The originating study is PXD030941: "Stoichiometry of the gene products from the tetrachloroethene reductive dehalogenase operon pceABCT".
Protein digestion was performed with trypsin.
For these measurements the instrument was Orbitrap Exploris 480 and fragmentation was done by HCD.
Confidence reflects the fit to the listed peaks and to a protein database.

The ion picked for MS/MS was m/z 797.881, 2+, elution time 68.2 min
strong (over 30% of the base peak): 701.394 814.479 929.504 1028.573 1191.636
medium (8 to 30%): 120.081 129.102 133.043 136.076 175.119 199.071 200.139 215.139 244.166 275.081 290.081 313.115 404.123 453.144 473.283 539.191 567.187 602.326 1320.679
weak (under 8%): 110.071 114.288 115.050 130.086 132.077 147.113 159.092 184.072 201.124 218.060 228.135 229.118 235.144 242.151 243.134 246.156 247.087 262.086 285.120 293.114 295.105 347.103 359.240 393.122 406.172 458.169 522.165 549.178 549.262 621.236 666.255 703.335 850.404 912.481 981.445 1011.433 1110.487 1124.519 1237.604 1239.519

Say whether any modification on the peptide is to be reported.
Yes, this peptide carries carbamidomethylation on C3.

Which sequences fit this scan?
GGC[+57.0215]EYVDIVENLAR (confident, 99%)

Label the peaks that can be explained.
175.12 [y1 +R]; 246.16 [y2 +A]; 359.24 [y3 +L]; 473.28 [y4 +N]; 602.33 [y5 +E]; 701.39 [y6 +V]; 814.48 [y7 +I]; 929.50 [y8 +D]; 1028.57 [y9 +V]; 1191.64 [y10 +Y]; 1320.68 [y11 +E]; 115.05 [b2 +GG]; 275.08 [b3 +C[+57.0215]]; 404.12 [b4 +E]; 567.19 [b5 +Y]; 666.26 [b6 +V]; 912.48 [y8-NH3]; 549.18 [b5-H2O]; 247.09 [a3]; 539.19 [a5]; 200.14 [NL-CO internal]; 201.12 [DI-CO internal]; 218.06 [GC[+57.0215] internal]; 228.14 [NL internal]; 229.12 [DI internal]; 262.09 [C[+57.0215]E-CO internal]; 290.08 [C[+57.0215]E internal]; 293.11 [EY internal]; 347.10 [GC[+57.0215]E internal]; 453.14 [C[+57.0215]EY internal]; 133.04 [Imm-C(cam)]; 136.08 [Imm-Y]